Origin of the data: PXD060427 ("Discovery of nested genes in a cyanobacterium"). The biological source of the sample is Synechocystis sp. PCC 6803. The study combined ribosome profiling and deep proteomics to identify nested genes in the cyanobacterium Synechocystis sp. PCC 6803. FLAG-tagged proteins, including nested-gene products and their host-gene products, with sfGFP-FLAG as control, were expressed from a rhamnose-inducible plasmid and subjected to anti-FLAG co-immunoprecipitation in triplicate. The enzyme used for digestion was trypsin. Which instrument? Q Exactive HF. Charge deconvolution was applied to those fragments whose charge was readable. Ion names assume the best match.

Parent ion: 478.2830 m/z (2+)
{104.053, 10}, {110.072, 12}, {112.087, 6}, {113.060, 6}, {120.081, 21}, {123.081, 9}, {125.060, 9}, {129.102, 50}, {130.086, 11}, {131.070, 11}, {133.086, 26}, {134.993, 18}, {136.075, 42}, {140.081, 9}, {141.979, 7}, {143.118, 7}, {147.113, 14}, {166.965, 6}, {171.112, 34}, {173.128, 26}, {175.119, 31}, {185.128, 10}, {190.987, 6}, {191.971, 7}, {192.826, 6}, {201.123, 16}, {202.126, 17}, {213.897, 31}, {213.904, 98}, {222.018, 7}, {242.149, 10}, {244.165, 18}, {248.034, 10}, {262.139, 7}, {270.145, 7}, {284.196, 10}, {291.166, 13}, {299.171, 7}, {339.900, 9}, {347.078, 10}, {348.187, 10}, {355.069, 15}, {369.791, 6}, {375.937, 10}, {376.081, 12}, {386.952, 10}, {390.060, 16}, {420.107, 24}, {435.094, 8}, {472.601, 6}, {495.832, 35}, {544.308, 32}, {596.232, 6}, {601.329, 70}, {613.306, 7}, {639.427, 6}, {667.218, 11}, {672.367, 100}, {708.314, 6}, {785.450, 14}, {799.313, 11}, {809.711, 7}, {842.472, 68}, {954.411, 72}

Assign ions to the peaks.
147.113 -> y1+ +K, 291.166 -> y3+ +SG, 348.187 -> y4+ +G, 544.308 -> y6+ +PV, 601.329 -> y7+ +G, 672.367 -> y8+ +A, 785.450 -> y9+ +I, 842.472 -> y10+ +G, 171.112 -> b2+ +IG, 284.196 -> b3+ +I, 129.102 -> y1-H2O+, 130.086 -> y1-NH3+, 143.118 -> a2+, 242.149 -> int GIA, 299.171 -> int GIAG

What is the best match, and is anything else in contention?
IGIAGPVGSGK
ID confidence: very strong

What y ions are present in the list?
y1, y3, y4, y6, y7, y8, y9 and y10.

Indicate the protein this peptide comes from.
Urease accessory protein UreG (ureG, P72955), residues 8 to 18.

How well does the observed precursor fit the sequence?
A theoretical m/z of 478.2822 puts the error at +1.7 ppm.